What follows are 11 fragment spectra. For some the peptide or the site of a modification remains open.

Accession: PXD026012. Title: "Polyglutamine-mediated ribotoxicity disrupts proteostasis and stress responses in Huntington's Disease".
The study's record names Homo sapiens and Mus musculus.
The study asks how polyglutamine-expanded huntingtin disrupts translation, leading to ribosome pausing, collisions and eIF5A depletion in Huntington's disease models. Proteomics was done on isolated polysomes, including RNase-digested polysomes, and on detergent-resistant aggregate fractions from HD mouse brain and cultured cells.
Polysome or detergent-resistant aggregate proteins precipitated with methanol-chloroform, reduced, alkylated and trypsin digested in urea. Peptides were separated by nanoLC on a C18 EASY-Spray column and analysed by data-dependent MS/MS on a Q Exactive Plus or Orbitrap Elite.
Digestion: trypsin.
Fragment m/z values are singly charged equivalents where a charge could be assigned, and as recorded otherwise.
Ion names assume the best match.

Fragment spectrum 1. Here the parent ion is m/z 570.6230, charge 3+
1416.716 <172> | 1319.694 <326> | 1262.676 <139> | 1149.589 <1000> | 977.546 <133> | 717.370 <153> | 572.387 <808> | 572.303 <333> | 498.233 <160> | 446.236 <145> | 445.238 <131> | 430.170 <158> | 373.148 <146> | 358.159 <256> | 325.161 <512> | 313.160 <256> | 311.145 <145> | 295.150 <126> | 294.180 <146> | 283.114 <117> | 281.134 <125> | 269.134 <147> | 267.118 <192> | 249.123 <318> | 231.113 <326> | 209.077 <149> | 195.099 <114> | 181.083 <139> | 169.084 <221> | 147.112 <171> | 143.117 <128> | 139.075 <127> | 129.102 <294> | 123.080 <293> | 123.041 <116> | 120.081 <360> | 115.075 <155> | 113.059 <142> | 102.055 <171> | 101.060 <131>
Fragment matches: 102.055 is a1 | 120.081 is imm. F | 129.102 is y1-H2O | 147.112 is y1 | 249.123 is a2 | 294.180 is y2 | 373.148 is b3-H2O | 430.170 is b4-H2O | 717.370 is y12++ | 977.546 is y7 | 1149.589 is y9 | 1262.676 is y10 | 1319.694 is y11 | 1416.716 is y12-NH3
First choice: EFNGLGDC[+57.0215]LTK[+68.0262]IFK
Assignment confidence: 0.40
Alternatives: other, probability 0.60

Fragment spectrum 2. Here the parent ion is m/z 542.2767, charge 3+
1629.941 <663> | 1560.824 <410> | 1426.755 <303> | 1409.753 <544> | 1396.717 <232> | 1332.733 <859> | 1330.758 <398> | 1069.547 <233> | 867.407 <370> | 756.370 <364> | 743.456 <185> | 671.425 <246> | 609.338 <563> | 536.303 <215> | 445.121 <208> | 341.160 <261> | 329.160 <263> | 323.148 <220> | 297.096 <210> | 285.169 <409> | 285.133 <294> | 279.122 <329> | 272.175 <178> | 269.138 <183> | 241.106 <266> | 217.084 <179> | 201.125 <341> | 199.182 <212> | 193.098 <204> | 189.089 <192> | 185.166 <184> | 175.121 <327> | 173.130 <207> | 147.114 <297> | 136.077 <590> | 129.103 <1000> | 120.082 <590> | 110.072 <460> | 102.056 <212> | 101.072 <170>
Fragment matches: 110.072 is imm. H | 120.082 is imm. F | 136.077 is imm. Y | 175.121 is y1 | 201.125 is a2 | 609.338 is y4 | 756.370 is b6 | 1396.717 is y10
First choice: LDHKFDLM[+15.9949]YAK[+72.0211]R
Assignment confidence: 0.40
Alternatives: other, probability 0.60

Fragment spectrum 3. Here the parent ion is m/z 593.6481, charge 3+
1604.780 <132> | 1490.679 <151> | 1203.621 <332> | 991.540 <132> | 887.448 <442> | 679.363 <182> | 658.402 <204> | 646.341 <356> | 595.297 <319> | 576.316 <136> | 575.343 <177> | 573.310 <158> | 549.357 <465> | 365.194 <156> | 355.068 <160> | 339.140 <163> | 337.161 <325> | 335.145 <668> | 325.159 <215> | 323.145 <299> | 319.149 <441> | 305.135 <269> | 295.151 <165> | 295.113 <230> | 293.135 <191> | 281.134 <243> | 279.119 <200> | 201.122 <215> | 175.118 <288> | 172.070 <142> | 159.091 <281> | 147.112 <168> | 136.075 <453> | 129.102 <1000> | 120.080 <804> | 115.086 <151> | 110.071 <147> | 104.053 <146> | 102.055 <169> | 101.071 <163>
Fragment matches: 101.071 is imm. Q | 120.080 is imm. F | 129.102 is y1-H2O | 136.075 is imm. Y | 147.112 is y1 | 159.091 is imm. W | 172.070 is b1 | 576.316 is b4 | 658.402 is y5 | 991.540 is y7 | 1203.621 is y9
First choice: [+43.0058]-QYKIPDWFLNRQK
Assignment confidence: 0.40
Alternatives: other, probability 0.60

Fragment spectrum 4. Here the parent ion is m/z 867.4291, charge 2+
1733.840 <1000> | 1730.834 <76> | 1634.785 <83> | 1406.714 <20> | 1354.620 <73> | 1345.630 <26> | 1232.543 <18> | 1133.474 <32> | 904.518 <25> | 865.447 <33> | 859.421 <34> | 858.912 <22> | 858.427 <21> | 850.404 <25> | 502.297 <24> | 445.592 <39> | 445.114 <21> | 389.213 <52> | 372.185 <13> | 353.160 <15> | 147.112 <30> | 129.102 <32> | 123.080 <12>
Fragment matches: no assignments
First choice: unassigned

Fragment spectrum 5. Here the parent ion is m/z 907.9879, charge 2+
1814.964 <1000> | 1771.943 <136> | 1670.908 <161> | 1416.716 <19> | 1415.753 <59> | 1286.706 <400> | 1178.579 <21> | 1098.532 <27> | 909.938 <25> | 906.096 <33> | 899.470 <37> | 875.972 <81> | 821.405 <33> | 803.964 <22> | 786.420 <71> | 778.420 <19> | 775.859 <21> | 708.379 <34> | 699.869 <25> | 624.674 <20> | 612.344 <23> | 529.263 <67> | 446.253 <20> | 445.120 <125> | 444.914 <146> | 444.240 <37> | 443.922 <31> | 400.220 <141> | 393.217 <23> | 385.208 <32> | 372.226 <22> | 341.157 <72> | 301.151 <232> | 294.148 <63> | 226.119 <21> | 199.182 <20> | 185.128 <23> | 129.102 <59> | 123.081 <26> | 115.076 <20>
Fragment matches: 129.102 is y1-H2O | 226.119 is b2-H2O | 294.148 is y2 | 301.151 is b3 | 372.226 is a4 | 385.208 is int VGVE | 393.217 is y3 | 400.220 is b4 | 529.263 is b5 | 699.869 is y14-NH3++ | 708.379 is y14++ | 786.420 is y16++ | 899.470 is parent-NH3++ | 1286.706 is y13 | 1415.753 is y14 | 1670.908 is y17 | 1814.964 is parent
First choice: [+43.0058]-TVGVEPAADGKGVVVVM[+15.9949]K
Assignment confidence: 0.40
Alternatives: other, probability 0.60

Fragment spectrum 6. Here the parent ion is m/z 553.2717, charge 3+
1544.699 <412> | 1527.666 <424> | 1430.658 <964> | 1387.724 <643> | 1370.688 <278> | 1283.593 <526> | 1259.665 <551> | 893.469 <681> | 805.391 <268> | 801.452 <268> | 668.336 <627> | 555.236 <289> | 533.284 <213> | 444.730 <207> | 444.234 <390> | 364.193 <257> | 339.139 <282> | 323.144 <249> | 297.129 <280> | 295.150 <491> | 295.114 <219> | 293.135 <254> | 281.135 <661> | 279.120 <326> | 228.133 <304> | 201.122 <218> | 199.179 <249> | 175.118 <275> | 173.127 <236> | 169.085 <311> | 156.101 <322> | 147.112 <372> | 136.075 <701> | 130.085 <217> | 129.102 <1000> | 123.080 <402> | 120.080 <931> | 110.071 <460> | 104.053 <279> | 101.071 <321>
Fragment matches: 110.071 is imm. H | 120.080 is imm. F | 129.102 is y1-H2O | 130.085 is y1-NH3 | 136.075 is imm. Y | 147.112 is y1 | 228.133 is b2 | 668.336 is y6 | 805.391 is y7 | 1283.593 is y10 | 1430.658 is y11 | 1527.666 is y12-NH3 | 1544.699 is y12
First choice: INFDK[+72.0211]YHPGYFGK
Assignment confidence: 0.75
Alternatives: other, probability 0.25

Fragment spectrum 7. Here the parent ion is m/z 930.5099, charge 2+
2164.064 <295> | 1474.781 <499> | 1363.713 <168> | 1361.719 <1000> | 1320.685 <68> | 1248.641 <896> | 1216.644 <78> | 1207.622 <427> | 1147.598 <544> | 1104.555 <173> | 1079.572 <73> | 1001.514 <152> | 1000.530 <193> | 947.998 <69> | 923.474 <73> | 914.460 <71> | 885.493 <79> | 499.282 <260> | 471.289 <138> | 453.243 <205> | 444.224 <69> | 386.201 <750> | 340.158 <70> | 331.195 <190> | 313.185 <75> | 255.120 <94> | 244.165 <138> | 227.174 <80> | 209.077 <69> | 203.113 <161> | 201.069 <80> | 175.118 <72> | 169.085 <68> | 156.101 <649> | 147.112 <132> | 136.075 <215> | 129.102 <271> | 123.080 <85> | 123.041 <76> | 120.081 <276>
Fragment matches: 120.081 is imm. F | 129.102 is y1-H2O | 147.112 is y1 | 227.174 is int IL | 244.165 is y2 | 313.185 is y3-H2O | 331.195 is y3 | 386.201 is b4 | 471.289 is a5 | 499.282 is b5 | 885.493 is y8 | 1000.530 is y9 | 1147.598 is y10 | 1216.644 is b11 | 1248.641 is y11 | 1361.719 is y12 | 1474.781 is y13
First choice: AGGK[+72.0211]ILTFDQLALESPK
Assignment confidence: 0.75
Alternatives: other, probability 0.25

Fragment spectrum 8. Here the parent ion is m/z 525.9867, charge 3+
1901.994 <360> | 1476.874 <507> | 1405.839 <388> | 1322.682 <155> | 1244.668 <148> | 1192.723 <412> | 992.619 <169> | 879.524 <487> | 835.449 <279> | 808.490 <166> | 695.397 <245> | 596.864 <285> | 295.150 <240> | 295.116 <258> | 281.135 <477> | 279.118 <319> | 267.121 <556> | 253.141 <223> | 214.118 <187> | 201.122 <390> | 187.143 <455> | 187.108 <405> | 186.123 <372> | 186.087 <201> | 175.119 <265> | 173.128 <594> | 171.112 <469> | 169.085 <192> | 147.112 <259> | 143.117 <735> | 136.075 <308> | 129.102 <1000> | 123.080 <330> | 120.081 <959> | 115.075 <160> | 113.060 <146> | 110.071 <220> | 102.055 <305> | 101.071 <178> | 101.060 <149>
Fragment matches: 129.102 is y1-H2O | 136.075 is imm. Y | 143.117 is a2 | 147.112 is y1 | 171.112 is b2 | 596.864 is y10++ | 695.397 is y5 | 808.490 is y6 | 879.524 is y7 | 992.619 is y8 | 1192.723 is y10 | 1405.839 is y12 | 1476.874 is y13
First choice: VANVSLLALYKGK[+72.0211]K
Assignment confidence: 0.45
Alternatives: VANVSLLALYK[+72.0211]GKK, probability 0.25; other, probability 0.30
Positional isomers that this scan does not fully resolve.

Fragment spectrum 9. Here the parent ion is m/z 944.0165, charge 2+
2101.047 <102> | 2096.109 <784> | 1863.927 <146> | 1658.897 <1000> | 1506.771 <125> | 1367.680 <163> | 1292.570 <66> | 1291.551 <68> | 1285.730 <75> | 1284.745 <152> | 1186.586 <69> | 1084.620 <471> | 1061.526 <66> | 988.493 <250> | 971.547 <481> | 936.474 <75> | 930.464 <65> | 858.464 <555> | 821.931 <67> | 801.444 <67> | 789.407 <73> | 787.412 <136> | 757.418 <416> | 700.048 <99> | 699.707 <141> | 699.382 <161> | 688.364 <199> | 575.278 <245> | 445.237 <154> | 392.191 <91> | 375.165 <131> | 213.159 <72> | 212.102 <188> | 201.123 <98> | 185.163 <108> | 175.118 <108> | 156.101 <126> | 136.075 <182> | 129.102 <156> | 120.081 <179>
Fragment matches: 136.075 is imm. Y | 175.118 is y1 | 201.123 is a2 | 212.102 is int PN | 375.165 is int PNY | 575.278 is int PNYK[+72.0211] | 688.364 is int PNYK[+72.0211]L | 699.382 is b12++ | 757.418 is y7 | 801.444 is int PNYK[+72.0211]LI | 858.464 is y8 | 971.547 is y9 | 1084.620 is y10 | 1284.745 is y11 | 1658.897 is y14
First choice: EVPNYK[+72.0211]LITPAVVSER
Assignment confidence: 0.75
Alternatives: other, probability 0.25

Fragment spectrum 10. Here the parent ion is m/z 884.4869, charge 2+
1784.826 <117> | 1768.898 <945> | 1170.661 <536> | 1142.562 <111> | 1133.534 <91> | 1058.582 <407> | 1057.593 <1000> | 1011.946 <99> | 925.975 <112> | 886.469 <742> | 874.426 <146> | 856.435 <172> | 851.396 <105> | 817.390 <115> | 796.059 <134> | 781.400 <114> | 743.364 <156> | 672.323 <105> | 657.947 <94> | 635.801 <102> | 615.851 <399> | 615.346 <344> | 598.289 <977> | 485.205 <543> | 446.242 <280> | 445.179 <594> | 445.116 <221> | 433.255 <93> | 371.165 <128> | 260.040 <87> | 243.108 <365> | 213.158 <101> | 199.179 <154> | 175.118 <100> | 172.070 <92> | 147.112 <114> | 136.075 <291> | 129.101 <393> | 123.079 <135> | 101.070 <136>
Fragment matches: 101.070 is imm. Q | 129.101 is y1-H2O | 147.112 is y1 | 172.070 is b2 | 243.108 is b3 | 371.165 is b4 | 485.205 is b5 | 598.289 is b6 | 1057.593 is y12
First choice: [+43.0058]-GAAQNIIPASTGAAKAVGK
Assignment confidence: 0.40
Alternatives: other, probability 0.60

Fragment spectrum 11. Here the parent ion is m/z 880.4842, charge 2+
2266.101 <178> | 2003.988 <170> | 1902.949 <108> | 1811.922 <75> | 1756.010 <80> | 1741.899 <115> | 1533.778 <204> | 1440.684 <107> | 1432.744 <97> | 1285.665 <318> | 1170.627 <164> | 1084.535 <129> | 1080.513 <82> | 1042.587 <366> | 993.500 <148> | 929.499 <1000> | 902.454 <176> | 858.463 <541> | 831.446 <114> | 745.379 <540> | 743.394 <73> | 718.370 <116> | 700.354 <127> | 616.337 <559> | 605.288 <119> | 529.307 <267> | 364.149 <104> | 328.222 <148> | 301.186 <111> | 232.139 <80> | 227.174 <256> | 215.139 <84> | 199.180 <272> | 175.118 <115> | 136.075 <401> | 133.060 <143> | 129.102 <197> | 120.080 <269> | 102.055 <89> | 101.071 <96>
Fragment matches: 101.071 is imm. Q | 102.055 is imm. E | 120.080 is imm. F | 175.118 is y1 | 199.180 is a2 | 215.139 is int LT | 227.174 is b2 | 232.139 is y2 | 328.222 is b3 | 364.149 is int TFD | 529.307 is y4 | 616.337 is y5 | 700.354 is b6-H2O | 718.370 is b6 | 745.379 is y6 | 858.463 is y7 | 929.499 is y8 | 1042.587 is y9 | 1285.665 is y11 | 1432.744 is y12 | 1533.778 is y13
First choice: ILTFDQLALESPK[+72.0211]GR
Assignment confidence: 0.75
Alternatives: other, probability 0.25